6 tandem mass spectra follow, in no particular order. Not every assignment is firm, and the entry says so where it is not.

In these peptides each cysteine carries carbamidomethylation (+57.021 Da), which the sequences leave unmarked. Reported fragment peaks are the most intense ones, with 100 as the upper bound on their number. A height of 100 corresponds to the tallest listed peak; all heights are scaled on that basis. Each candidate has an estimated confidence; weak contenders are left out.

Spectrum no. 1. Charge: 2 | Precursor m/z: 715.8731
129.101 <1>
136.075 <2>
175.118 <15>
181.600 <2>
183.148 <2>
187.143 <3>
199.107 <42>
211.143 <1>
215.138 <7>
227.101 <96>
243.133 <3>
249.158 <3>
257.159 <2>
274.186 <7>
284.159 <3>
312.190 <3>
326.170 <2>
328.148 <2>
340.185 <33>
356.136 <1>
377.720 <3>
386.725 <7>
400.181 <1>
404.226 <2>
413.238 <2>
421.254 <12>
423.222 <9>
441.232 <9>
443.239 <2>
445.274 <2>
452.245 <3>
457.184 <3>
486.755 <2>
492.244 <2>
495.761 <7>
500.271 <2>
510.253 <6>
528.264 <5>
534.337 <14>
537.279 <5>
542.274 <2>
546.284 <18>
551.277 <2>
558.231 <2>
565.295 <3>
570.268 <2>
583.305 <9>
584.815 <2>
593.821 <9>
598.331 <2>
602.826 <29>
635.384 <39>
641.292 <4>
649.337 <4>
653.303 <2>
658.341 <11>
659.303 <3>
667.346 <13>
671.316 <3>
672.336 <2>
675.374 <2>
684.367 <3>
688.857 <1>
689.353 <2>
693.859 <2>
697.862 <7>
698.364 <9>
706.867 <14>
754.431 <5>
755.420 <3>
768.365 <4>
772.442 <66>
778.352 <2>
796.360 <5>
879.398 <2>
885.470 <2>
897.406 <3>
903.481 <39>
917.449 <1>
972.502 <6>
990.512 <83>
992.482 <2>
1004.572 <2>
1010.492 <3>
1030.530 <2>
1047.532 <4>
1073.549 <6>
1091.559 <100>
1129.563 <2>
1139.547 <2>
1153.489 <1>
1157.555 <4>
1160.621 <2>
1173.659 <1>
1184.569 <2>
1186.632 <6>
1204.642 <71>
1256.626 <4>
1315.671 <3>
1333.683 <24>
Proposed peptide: PELTSMHTLFVR
Probability correct: 99%
Molecular formula: C64H103N17O18S; Precursor mass error: -5.0 ppm
Fragment matches: 175.118: y1; 274.186: y2; 421.254: y3; 534.337: y4; 635.384: y5; 772.442: y6; 386.725: y6^2; 903.481: y7; 452.245: y7^2; 990.512: y8; 495.761: y8^2; 1091.559: y9; 546.284: y9^2; 1204.642: y10; 602.826: y10^2; 1333.683: y11; 667.346: y11^2; 227.101: b2; 340.185: b3; 441.232: b4; 528.264: b5; 659.303: b6; 796.360: b7; 897.406: b8; 1010.492: b9; 1157.555: b10; 1256.626: b11; 257.159: y2-NH3; 404.226: y3-NH3; 754.431: y6-H2O; 755.420: y6-NH3; 377.720: y6-H2O^2; 885.470: y7-H2O; 443.239: y7-H2O^2; 972.502: y8-H2O; 486.755: y8-H2O^2; 1073.549: y9-H2O; 537.279: y9-H2O^2; 1186.632: y10-H2O; 593.821: y10-H2O^2; 1315.671: y11-H2O; 658.341: y11-H2O^2; 423.222: b4-H2O; 510.253: b5-H2O; 641.292: b6-H2O; 778.352: b7-H2O; 879.398: b8-H2O; 992.482: b9-H2O; 1139.547: b10-H2O; 199.107: a2; 312.190: a3; 413.238: a4; 500.271: a5; 768.365: a7; 1129.563: a10; 706.867: p-H2O^2; 187.143: int(LT-CO); 215.138: int(LT); 243.133: int(EL); 356.136: int(SMH); 457.184: int(TSMH)

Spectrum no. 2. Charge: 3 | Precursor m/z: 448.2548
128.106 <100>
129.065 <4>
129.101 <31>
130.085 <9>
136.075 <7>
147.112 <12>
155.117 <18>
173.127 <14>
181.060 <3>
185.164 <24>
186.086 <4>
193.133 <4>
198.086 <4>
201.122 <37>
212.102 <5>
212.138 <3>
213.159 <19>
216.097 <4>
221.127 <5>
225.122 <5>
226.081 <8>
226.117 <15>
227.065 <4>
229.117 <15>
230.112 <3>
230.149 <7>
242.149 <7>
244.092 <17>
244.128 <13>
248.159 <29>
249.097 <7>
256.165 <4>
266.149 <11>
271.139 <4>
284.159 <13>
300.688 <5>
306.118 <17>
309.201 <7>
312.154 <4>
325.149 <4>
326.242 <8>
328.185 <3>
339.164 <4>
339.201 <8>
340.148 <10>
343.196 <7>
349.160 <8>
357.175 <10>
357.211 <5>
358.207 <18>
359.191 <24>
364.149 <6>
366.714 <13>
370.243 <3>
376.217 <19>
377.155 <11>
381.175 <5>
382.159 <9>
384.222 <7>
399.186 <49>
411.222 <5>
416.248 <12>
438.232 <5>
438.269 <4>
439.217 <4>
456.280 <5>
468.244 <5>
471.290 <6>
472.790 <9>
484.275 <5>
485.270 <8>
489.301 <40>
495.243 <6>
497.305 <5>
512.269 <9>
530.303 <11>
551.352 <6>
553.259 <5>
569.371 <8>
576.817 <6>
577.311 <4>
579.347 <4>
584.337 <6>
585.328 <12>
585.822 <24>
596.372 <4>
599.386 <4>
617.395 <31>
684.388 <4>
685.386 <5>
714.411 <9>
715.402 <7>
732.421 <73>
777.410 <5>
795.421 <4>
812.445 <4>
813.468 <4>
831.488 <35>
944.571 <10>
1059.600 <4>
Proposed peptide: (ac)-LQDLVDKLQTK
Probability correct: 75%
Runners-up: another sequence or form (25%)
Fragment matches: 147.112: y1; 248.159: y2; 376.217: y3; 489.301: y4; 617.395: y5; 309.201: y5^2; 732.421: y6; 366.714: y6^2; 831.488: y7; 416.248: y7^2; 944.571: y8; 472.790: y8^2; 1059.600: y9; 530.303: y9^2; 284.159: b2; 399.186: b3; 512.269: b4; 484.275: b8^2; 129.101: y1-H2O; 130.085: y1-NH3; 230.149: y2-H2O; 358.207: y3-H2O; 359.191: y3-NH3; 471.290: y4-H2O; 599.386: y5-H2O; 300.688: y5-NH3^2; 714.411: y6-H2O; 715.402: y6-NH3; 585.328: y10-H2O^2; 585.822: y10-NH3^2; 266.149: b2-H2O; 381.175: b3-H2O; 382.159: b3-NH3; 495.243: b4-NH3; 128.106: a1; 256.165: a2; 185.164: int(LV-CO); 201.122: int(DL-CO); 212.102: int(QT-H2O); 213.159: int(LV); 216.097: int(QD-CO); 229.117: int(DL); 230.112: int(QT); 242.149: int(LQ); 244.092: int(QD); 244.128: int(DK); 328.185: int(DLV); 343.196: int(VDK); 357.175: int(QDL); 357.211: int(DKL); 370.243: int(KLQ); 456.280: int(LVDK); 485.270: int(DKLQ)

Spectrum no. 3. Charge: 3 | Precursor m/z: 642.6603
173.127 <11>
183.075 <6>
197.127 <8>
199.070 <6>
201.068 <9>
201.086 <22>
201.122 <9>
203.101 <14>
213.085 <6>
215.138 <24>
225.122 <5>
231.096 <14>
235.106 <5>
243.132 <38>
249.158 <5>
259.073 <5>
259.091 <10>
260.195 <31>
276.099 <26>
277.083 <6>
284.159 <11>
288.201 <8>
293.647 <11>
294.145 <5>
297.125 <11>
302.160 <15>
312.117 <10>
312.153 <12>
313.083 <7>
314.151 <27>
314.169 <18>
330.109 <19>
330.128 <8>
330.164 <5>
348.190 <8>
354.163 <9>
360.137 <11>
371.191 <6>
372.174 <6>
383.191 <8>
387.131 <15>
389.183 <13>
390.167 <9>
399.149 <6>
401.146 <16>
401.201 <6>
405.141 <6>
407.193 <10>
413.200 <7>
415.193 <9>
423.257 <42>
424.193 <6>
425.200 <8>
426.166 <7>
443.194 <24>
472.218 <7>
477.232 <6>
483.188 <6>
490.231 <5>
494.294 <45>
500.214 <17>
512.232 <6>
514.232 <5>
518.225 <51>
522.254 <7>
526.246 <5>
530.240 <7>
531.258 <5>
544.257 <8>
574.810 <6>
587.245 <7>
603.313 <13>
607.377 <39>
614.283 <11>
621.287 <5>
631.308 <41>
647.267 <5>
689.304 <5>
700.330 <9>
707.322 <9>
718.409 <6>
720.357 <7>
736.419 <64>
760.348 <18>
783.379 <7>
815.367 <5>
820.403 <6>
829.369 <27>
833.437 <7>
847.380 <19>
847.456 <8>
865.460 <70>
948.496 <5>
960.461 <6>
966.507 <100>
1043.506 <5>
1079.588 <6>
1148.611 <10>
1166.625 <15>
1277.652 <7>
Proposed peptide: LEM(ox)QIESLTEELAYLK
Probability correct: 99%
Molecular formula: C85H140N18O30S; Precursor mass error: -5.8 ppm
Fragment matches: 260.195: y2; 423.257: y3; 494.294: y4; 607.377: y5; 736.419: y6; 865.460: y7; 966.507: y8; 1079.588: y9; 1166.625: y10; 243.132: b2; 390.167: b3; 518.225: b4; 631.308: b5; 760.348: b6; 847.380: b7; 960.461: b8; 718.409: y6-H2O; 847.456: y7-H2O; 948.496: y8-H2O; 1148.611: y10-H2O; 574.810: y10-H2O^2; 1277.652: y11-H2O; 225.122: b2-H2O; 500.214: b4-H2O; 614.283: b5-NH3; 783.379: b7-CH4SO; 829.369: b7-H2O; 1043.506: b9-H2O; 215.138: a2; 490.231: a4; 603.313: a5; 173.127: int(SL-CO); 201.122: int(SL); 203.101: int(TE-CO); 213.085: int(TE-H2O); 231.096: int(TE); 235.106: int(AY); 259.073: int(EM(ox)-H2O); 259.091: int(EE); 276.099: int(M(ox)Q); 277.083: int(EM(ox)); 312.153: int(IES-H2O); 314.169: int(ELA); 330.164: int(IES); 348.190: int(LAY); 354.163: int(EEL-H2O); 360.137: int(TEE); 371.191: int(QIE); 372.174: int(EEL); 387.131: int(EM(ox)Q-H2O); 389.183: int(M(ox)QI); 405.141: int(EM(ox)Q); 477.232: int(ELAY)

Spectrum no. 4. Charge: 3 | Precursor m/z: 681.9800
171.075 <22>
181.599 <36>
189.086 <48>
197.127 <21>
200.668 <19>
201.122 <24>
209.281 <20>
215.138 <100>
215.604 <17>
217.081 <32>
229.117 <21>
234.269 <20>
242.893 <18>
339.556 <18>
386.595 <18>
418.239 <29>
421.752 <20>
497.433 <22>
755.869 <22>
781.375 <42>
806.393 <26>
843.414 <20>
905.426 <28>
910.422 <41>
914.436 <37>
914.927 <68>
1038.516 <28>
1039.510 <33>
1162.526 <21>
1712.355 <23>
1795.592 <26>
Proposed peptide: SEDTTEETLKESFEGSVR
Probability correct: 90%
Molecular formula: C84H134N22O37; Precursor mass error: -4.8 ppm
Fragment matches: 418.239: y4; 781.375: y7; 910.422: y8; 1038.516: y9; 755.869: y13^2; 806.393: y14^2; 914.436: y16^2; 217.081: b2; 905.426: y16-H2O^2; 189.086: a2

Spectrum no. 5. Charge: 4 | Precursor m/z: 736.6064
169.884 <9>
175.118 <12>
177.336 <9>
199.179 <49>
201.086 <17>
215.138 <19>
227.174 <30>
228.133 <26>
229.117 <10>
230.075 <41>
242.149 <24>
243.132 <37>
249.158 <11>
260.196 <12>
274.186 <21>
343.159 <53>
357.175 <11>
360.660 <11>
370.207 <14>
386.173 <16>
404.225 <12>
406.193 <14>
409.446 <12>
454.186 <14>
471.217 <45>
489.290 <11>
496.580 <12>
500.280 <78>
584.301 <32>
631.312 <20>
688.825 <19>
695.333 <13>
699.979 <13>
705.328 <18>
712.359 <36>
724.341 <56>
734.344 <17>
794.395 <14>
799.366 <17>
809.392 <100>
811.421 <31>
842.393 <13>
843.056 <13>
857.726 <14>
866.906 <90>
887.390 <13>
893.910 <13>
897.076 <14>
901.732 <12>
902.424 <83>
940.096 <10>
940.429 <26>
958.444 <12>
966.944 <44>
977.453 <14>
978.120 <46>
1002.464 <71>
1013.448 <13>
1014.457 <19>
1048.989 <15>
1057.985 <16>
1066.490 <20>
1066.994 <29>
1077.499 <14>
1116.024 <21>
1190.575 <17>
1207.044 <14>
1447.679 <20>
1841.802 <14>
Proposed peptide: NDLQLQVQAEADGLADAEERCDQLIK as its M+1 isotope
Probability correct: 99%
Molecular formula: C121H200N36O47S
Fragment matches: 260.196: y2; 1190.575: y9; 631.312: y10^2; 688.825: y11^2; 1447.679: y12; 724.341: y12^2; 809.392: y14^2; 866.906: y15^2; 902.424: y16^2; 966.944: y17^2; 1002.464: y18^2; 1066.490: y19^2; 1116.024: y20^2; 230.075: b2; 343.159: b3; 471.217: b4; 584.301: b5; 712.359: b6; 811.421: b7; 893.910: y16-NH3^2; 1057.985: y19-NH3^2; 454.186: b4-NH3; 695.333: b6-NH3; 794.395: b7-NH3; 199.179: int(LI-CO); 201.086: int(AE); 227.174: int(LI); 228.133: int(QV); 229.117: int(DL); 242.149: int(LQ); 357.175: int(DLQ); 370.207: int(QLQ); 1066.994: y19^2 isotope

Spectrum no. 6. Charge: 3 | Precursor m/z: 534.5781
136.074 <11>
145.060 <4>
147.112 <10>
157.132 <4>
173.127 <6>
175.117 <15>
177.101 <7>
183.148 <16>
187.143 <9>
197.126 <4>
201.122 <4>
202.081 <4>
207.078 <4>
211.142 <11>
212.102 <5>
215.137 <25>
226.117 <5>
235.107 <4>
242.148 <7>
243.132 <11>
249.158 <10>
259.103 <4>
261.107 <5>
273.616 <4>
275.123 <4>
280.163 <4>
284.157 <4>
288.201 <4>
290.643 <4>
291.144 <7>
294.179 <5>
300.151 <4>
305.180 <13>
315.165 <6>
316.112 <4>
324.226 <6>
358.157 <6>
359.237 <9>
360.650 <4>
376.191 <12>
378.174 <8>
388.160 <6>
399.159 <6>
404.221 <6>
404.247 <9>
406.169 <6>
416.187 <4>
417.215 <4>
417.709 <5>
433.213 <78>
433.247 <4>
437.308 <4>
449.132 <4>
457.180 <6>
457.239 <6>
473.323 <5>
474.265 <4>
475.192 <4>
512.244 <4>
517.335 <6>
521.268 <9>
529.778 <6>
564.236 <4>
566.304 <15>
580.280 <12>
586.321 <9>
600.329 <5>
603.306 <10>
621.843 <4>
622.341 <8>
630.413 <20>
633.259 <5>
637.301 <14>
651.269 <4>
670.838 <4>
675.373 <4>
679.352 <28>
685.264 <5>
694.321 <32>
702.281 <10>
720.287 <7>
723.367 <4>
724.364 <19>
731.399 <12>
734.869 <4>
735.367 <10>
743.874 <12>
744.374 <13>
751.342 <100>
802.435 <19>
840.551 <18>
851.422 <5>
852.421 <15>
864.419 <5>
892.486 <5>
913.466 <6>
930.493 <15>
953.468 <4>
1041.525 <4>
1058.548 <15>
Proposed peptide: SGGGFSASSLGGGFGGGSR
Probability correct: 99%
Molecular formula: C66H100N22O25; Precursor mass error: -6.6 ppm
Fragment matches: 175.117: y1; 376.191: y4; 433.213: y5; 580.280: y6; 290.643: y6^2; 637.301: y7; 694.321: y8; 751.342: y9; 864.419: y10; 145.060: b2; 202.081: b3; 259.103: b4; 406.169: b5; 564.236: b7; 651.269: b8; 416.187: y5-NH3; 388.160: b5-H2O; 475.192: b6-H2O; 633.259: b8-H2O; 720.287: b9-H2O; 378.174: a5; 315.165: int(SLGG)

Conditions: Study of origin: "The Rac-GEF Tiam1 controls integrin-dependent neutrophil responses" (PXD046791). The sample under study is from Mus musculus. The study asks how the Rac-GEF Tiam1 controls neutrophil adhesion, migration and effector responses. Proteins binding nucleotide-free GST-Rac1-G15A were pulled down from fMLP-stimulated wild type and Tiam1 knockout mouse neutrophils and identified by mass spectrometry. Experimental condition: material: neutrophils; treatment: fMLP; bait GST-Rac1-G15A; extract: GST-Rac1-G15A pull-down, high-pH reversed-phase fractions. Digestion of the proteins employed trypsin. For these measurements the instrument was Orbitrap Fusion Lumos and fragmentation was done by HCD.